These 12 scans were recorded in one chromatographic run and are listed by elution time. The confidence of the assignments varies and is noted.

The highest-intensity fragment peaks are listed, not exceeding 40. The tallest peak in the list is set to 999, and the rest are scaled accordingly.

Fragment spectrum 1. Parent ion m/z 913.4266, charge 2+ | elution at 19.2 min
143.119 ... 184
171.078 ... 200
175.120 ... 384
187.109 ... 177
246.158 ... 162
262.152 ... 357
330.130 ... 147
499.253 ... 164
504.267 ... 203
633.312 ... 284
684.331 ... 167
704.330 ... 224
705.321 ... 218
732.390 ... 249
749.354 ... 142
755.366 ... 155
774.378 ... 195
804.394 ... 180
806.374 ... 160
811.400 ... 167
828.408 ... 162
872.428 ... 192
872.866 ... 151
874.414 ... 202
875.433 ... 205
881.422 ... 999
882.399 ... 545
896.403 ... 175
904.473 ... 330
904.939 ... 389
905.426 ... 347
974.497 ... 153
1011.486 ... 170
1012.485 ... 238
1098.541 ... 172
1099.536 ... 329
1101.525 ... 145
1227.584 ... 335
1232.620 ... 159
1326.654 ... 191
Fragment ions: no assignments
Top hit: not identified

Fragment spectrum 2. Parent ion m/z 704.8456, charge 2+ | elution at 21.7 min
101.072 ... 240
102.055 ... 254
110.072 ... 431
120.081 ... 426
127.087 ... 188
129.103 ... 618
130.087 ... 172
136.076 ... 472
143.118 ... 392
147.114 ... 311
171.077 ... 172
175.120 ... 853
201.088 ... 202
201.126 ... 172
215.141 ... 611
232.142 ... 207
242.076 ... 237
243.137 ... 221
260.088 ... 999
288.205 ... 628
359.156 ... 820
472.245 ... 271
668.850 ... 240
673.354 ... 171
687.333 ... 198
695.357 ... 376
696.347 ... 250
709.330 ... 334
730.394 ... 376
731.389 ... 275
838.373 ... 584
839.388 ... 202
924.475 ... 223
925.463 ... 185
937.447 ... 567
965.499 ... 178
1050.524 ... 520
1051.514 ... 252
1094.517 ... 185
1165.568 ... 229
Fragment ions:
- imm(Q), 101.072
- imm(E), 102.055
- imm(Y), 136.076
- y1, 175.120
- y2, 232.142
- b2-18, 242.076
- b2, 260.088
- b3, 359.156
- b4, 472.245
- y6, 709.330
- y7, 838.373
- y8, 937.447
- y9, 1050.524
Top hit: (cam)-SDVLVEYQGEGR
Certainty: likely, 65%
Alternative assignments: SD(cam)VLVEYQGEGR, long shot, 10%; something unlisted, long shot, 25%

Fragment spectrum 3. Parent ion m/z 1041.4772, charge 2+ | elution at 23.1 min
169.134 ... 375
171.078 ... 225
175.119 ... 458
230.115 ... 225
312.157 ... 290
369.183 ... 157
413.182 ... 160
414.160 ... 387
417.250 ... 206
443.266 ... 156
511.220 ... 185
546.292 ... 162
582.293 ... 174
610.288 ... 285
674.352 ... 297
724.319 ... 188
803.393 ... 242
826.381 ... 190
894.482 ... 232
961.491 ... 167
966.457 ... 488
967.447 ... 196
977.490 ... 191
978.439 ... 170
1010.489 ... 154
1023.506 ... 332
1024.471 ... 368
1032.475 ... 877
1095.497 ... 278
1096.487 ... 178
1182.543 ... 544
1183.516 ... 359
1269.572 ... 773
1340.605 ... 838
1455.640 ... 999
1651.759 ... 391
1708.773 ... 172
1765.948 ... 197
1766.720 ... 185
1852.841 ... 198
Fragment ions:
- y1, 175.119
- b2, 230.115
- PVD internal, 312.157
- b5-18, 413.182
- b5-17, 414.160
- y3, 417.250
- b6-17, 511.220
- y4, 546.292
- b7-17, 610.288
- y5, 674.352
- b8-18, 724.319
- y6, 803.393
- y14^2+, 826.381
- y7, 966.457
- precursor-18^2+, 1032.475
- y8, 1095.497
- y9, 1182.543
- y10, 1269.572
- y11, 1340.605
- y12, 1455.640
- y14, 1651.759
- y15, 1708.773
- y17, 1852.841
Top hit: QTSGGPVDASSEYQ(deam)QELER
Certainty: very likely, 95%
Precursor error: +10.2 ppm | Bond coverage: 14 of 18 | Protein match: ATP synthase peripheral stalk subunit F6, mitochondrial (ATP5PF, P18859)

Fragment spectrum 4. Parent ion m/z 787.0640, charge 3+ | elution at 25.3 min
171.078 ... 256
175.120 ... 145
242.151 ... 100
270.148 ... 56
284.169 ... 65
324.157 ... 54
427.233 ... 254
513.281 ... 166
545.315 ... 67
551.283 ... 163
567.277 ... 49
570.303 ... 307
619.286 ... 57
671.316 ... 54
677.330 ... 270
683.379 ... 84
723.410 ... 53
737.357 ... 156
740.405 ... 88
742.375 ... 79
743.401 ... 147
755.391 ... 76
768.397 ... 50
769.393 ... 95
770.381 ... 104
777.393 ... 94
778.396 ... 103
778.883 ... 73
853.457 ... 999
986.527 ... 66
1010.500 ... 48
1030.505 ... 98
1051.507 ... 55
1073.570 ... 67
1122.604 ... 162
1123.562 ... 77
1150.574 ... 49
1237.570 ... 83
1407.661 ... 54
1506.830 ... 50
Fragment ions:
- P(ox)G internal, 171.078
- y1, 175.120
- P(ox)GV internal, 270.148
- y9^2+, 427.233
- y5, 513.281
- P(ox)GPP(ox)GL internal, 551.283
- y6, 570.303
- y7, 683.379
- b8, 737.357
- y8, 740.405
- y17^2+, 755.391
- y9, 853.457
- y23^2+, 1030.505
- y12, 1122.604
- b14, 1237.570
- b16, 1407.661
Top hit: GEP(ox)GPP(ox)GLP(ox)GSVGSP(ox)GVP(ox)GIGPP(ox)GAR
Certainty: long shot, 30%
Alternative assignments: something unlisted, likely, 70%

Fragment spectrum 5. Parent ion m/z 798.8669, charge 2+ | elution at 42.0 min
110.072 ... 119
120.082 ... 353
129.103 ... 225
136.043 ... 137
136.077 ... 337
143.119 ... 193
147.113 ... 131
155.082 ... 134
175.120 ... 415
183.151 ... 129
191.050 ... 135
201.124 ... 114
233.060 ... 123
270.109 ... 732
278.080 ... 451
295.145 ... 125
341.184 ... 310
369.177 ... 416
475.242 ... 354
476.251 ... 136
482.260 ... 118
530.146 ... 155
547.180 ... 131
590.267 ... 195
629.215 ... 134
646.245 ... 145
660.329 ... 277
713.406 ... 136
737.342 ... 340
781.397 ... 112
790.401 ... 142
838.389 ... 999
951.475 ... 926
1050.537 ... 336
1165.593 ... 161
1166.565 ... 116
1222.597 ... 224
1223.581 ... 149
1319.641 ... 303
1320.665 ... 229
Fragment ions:
- imm(F), 120.082
- a1, 136.043
- PG internal, 155.082
- y1, 175.120
- PGD internal, 270.109
- b2, 278.080
- PGDV internal, 369.177
- y3, 475.242
- PGDVI internal, 482.260
- b5-17, 530.146
- b5, 547.180
- y4, 590.267
- b6-17, 629.215
- b6, 646.245
- y11^2+, 660.329
- y5, 737.342
- y6, 838.389
- y7, 951.475
- y8, 1050.537
- y10, 1222.597
- y11, 1319.641
Top hit: M(diox)NPGDVITFDNWR
Certainty: very likely, 85%
Alternative assignments: something unlisted, long shot, 15%
Precursor error: +9.6 ppm | Bond coverage: 9 of 12 | Protein match: Gamma-butyrobetaine dioxygenase (BBOX1, O75936)

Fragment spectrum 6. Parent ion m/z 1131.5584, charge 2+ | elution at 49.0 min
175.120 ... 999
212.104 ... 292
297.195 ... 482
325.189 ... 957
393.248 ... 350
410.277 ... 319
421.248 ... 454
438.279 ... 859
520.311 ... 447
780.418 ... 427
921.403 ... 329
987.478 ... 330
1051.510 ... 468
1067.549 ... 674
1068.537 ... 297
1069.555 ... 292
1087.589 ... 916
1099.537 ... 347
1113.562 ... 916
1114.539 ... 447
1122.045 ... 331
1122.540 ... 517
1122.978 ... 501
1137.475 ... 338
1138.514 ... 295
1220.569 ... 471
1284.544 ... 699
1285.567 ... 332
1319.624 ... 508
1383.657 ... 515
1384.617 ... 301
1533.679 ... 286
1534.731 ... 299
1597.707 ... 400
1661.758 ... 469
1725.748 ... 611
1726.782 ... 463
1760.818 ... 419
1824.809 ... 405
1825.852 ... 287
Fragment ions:
- y1, 175.120
- b2, 212.104
- a3, 297.195
- b3, 325.189
- a4, 410.277
- b4, 438.279
- b7, 780.418
- y7, 921.403
- precursor-18^2+, 1122.540
- y9, 1137.475
- y10, 1284.544
- y13, 1597.707
- y14-64, 1661.758
- y14, 1725.748
- y15, 1824.809
- b16, 1825.852
Top hit: (cam)-GPLLVQDVVFTDEM(ox)AHFDR
Certainty: likely, 70%
Alternative assignments: something unlisted, long shot, 30%

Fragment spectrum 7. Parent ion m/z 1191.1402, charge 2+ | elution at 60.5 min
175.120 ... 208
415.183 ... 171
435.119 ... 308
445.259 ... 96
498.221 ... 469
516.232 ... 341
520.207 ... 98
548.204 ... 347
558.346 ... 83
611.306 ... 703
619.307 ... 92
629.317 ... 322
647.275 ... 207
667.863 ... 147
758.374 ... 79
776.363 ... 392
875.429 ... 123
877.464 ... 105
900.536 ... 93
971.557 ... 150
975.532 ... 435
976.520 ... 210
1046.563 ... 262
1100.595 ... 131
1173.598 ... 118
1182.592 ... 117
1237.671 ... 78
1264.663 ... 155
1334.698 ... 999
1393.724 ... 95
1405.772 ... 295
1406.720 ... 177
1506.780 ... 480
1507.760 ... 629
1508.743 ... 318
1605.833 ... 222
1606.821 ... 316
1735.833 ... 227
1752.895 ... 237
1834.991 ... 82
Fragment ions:
- y1, 175.120
- b4, 415.183
- y4, 445.259
- b5-18, 498.221
- b5, 516.232
- y5, 558.346
- b6-18, 611.306
- b6, 629.317
- y13^2+, 667.863
- b7-18, 758.374
- y9, 900.536
- y10, 971.557
- y19-17^2+, 975.532
- y11, 1100.595
- precursor-17^2+, 1182.592
- y12, 1237.671
- y13, 1334.698
- y14, 1405.772
- y15, 1506.780
Top hit: (fo)-ISGETIFVTAPHEATAGIIGVNR
Certainty: very likely, 90%
Precursor error: +11.4 ppm | Bond coverage: 13 of 22 | Protein match: Clathrin heavy chain 1 (CLTC, Q00610)

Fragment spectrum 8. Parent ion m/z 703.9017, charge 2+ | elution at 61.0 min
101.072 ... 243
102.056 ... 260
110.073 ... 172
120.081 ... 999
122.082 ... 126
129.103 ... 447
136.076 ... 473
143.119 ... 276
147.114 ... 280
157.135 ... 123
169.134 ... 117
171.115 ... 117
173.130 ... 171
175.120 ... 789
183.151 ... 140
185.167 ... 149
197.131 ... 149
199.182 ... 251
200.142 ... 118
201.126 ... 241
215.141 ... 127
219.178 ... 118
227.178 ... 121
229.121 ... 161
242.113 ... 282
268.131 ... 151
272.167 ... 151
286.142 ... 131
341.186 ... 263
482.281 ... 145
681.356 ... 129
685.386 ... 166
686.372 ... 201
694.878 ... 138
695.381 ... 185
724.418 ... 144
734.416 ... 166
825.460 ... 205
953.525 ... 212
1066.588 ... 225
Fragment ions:
- imm(Q), 101.072
- imm(E), 102.056
- imm(H), 110.073
- y1, 175.120
- b2, 242.113
- b3, 341.186
- y4, 482.281
- precursor-18^2+, 694.878
- precursor-17^2+, 695.381
- y6, 724.418
- y7, 825.460
- y8, 953.525
- y9, 1066.588
Top hit: (fo)-NVVLQTLEGHLR
Certainty: very likely, 85%
Alternative assignments: something unlisted, long shot, 15%
Precursor error: +15.0 ppm | Bond coverage: 7 of 11 | Protein match: Flotillin-2 (FLOT2, Q14254)

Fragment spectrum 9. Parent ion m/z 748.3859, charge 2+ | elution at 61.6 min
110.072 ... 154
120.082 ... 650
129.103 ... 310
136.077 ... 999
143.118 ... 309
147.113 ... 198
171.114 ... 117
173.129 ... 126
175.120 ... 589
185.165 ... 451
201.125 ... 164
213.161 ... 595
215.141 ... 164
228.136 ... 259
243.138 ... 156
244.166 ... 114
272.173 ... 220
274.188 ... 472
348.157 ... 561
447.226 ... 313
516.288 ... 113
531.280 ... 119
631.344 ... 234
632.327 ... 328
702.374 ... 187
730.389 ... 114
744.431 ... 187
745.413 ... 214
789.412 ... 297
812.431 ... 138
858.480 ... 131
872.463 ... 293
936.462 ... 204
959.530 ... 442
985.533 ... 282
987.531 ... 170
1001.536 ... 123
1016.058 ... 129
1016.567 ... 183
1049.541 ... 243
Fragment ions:
- imm(Y), 136.077
- y1, 175.120
- b3, 348.157
- b4, 447.226
- y6, 702.374
- y7, 789.412
- y8, 936.462
- y9-64, 985.533
- y9, 1049.541
Top hit: (fo)-GVYVLM(ox)SGLDLER
Certainty: very likely, 85%
Alternative assignments: something unlisted, long shot, 15%
Precursor error: +12.3 ppm | Bond coverage: 6 of 12 | Protein match: Isovaleryl-CoA dehydrogenase, mitochondrial (IVD, P26440)

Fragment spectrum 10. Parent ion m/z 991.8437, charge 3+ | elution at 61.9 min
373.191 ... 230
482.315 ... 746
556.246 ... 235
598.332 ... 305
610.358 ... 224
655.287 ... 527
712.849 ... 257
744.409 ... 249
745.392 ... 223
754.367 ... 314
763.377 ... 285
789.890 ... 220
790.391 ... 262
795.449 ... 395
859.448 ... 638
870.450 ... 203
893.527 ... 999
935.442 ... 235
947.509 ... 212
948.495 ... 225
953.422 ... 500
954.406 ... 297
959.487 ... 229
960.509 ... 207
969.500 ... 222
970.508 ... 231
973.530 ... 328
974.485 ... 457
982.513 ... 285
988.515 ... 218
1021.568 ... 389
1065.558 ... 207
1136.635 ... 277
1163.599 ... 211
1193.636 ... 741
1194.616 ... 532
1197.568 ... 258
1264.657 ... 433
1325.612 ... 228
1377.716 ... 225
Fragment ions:
- PFQ internal, 373.191
- y4, 482.315
- y5, 610.358
- b6, 655.287
- b13^2+, 712.849
- b14-18^2+, 754.367
- b14^2+, 763.377
- b15-18^2+, 789.890
- b15-18^2+ isotope, 790.391
- y8, 893.527
- b9, 953.422
- y9, 1021.568
- y10, 1136.635
- y11, 1193.636
- y12, 1264.657
- b12, 1325.612
Top hit: (fo)-FGGEHVPNSPFQVTALAGDQPSVQPPLR
Certainty: long shot, 30%
Alternative assignments: something unlisted, likely, 70%

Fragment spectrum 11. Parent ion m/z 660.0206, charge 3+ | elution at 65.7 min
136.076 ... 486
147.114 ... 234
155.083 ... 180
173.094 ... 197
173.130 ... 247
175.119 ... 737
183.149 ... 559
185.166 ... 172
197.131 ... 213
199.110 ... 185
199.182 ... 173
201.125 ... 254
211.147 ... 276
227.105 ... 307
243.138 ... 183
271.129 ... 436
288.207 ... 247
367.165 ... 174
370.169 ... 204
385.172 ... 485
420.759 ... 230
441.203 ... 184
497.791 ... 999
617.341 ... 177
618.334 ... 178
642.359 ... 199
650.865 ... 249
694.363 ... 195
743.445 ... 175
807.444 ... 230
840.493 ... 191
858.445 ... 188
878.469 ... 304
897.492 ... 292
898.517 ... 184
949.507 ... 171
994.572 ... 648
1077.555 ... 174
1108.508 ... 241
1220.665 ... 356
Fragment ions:
- imm(Y), 136.076
- PG internal, 155.083
- y1, 175.119
- PI-28 internal, 183.149
- PE-28 internal, 199.110
- PI internal, 211.147
- PE internal, 227.105
- a2, 243.138
- b2, 271.129
- y2, 288.207
- b3-18, 367.165
- b3, 385.172
- y7^2+, 420.759
- y9^2+, 497.791
- y6, 743.445
- y7, 840.493
- y9, 994.572
- y11, 1220.665
Top hit: (fo)-LENYPIPEPGPNEVLLR
Certainty: very likely, 85%
Alternative assignments: something unlisted, long shot, 15%
Precursor error: +9.7 ppm | Bond coverage: 8 of 16 | Protein match: Sorbitol dehydrogenase (SORD, Q00796)

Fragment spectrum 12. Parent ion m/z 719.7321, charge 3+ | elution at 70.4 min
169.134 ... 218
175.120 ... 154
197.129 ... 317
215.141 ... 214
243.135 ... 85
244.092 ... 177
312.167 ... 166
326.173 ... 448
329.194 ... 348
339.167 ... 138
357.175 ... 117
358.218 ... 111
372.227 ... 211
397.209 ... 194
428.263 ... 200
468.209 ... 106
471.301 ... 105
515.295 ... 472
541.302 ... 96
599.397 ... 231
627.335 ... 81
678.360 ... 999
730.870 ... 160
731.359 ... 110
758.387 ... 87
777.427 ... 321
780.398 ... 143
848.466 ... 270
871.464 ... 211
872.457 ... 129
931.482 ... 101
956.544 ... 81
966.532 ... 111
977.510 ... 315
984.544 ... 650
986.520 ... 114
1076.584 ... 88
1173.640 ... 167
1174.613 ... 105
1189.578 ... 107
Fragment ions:
- PV-28 internal, 169.134
- y1, 175.120
- PV internal, 197.129
- LE-28 internal, 215.141
- LE internal, 243.135
- y3-17, 312.167
- PVE internal, 326.173
- y3, 329.194
- PVEA internal, 397.209
- y4, 428.263
- PFLL internal, 471.301
- y5, 515.295
- b9^2+, 541.302
- y6, 678.360
- y7, 777.427
- y8, 848.466
- b7, 871.464
- a8, 956.544
- b8-18, 966.532
- y9, 977.510
- b8, 984.544
- y10, 1076.584
- y11, 1173.640
Top hit: (fo)-DLEKPFLLPVEAVYSVPGR
Certainty: likely, 70%
Alternative assignments: DLEK(fo)PFLLPVEAVYSVPGR, long shot, 5%; something unlisted, long shot, 25%

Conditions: Sampled organism(s): Homo sapiens. FFPE sections deparaffinized (xylene, ethanol series), lysed/reduced/alkylated at 99°C, trypsin digested, C18 desalted; EASY-nLC 1200 C18 75 min gradient on Q Exactive HF-X, DDA, HCD. Experimental condition: material: kidney biopsy, formalin-fixed paraffin-embedded; clinical group: focal segmental glomerulosclerosis (children). Protease used: trypsin. Fragmentation = HCD.